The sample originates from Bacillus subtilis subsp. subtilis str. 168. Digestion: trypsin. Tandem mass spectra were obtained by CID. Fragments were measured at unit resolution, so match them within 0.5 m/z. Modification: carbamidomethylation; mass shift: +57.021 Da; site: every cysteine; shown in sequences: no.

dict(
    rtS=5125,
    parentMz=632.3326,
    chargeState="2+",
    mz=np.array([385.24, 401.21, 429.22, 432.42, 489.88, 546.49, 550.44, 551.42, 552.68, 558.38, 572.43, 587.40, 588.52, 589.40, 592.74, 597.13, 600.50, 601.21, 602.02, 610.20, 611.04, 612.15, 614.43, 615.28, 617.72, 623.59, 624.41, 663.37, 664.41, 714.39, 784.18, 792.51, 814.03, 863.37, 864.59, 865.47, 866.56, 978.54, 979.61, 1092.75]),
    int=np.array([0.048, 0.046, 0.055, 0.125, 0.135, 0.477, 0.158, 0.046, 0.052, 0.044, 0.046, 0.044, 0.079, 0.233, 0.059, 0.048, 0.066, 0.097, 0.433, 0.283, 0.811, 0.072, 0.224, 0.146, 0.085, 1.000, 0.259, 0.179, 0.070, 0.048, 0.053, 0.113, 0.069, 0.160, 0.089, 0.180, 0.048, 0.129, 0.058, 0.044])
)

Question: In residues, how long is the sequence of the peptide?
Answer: It has 10 residues.

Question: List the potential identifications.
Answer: [Carbamyl]-ELDAELFQKK 85%

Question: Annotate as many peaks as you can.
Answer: parent-H2O++ at 623.59; y9++ at 546.49; y5 at 663.37; y7 at 863.37; y4 at 550.44; y8++ at 489.88; y8 at 978.54; y7++ at 432.42; y6 at 792.51; b5 at 601.21; y5 M+1 at 664.41; y8 M+1 at 979.61; b6 at 714.39; y3-H2O at 385.24; b3 at 401.21; y4 M+1 at 551.42

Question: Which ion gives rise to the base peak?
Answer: m/z 623.59, ion parent-H2O++, the whole peptide after loss of water.

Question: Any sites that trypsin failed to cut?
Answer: Missed after K9; count 1.

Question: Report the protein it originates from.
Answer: Transcriptional regulatory protein MalR (malR, O05251), residues 135 to 144.